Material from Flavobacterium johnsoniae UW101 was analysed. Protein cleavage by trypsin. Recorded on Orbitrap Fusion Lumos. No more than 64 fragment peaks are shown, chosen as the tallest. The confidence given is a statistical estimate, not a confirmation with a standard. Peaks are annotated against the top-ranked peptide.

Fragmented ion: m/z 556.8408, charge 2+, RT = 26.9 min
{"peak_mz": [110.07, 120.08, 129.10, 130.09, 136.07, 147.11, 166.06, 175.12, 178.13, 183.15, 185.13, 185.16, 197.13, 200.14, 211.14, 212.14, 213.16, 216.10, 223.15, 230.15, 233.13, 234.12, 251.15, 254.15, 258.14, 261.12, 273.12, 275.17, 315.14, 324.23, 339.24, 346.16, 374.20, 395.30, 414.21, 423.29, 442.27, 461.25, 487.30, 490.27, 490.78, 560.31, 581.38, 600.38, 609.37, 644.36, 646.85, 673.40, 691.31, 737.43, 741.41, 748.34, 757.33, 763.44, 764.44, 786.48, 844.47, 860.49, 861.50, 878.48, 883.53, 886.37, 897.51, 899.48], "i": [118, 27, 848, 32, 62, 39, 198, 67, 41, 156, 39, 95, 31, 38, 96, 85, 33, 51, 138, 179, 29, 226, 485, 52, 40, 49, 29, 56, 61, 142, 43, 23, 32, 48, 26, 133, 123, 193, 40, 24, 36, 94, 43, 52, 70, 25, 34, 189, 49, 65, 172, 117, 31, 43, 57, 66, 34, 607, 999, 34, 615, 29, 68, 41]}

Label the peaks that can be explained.
y1 +K (147.11); y2 +Q (275.17); y3 +W (461.25); y4 +V (560.31); y5 +L (673.40); y6 +I (786.48); y7 +P (883.53); y7²⁺ (442.27); b2 +TK (230.15); y1-H2O (129.10); y1-NH3 (130.09); y2-NH3 (258.14); b2-H2O (212.14); int(PIL) (324.23); int(KPI) (339.24); int(VWQ) (414.21); int(PILV) (423.29); int(PILVW) (609.37); int(PILVWQ) (737.43)

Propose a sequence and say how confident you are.
TKPILVWQK
Confidence in the match: high
Likely co-fragmented peptide: LHPYLAQLR (2+, m/z 555.82): y1 (175.12); b2 (251.15); y4 (487.30); y5 (600.38); y6 (763.44); y7 (860.49)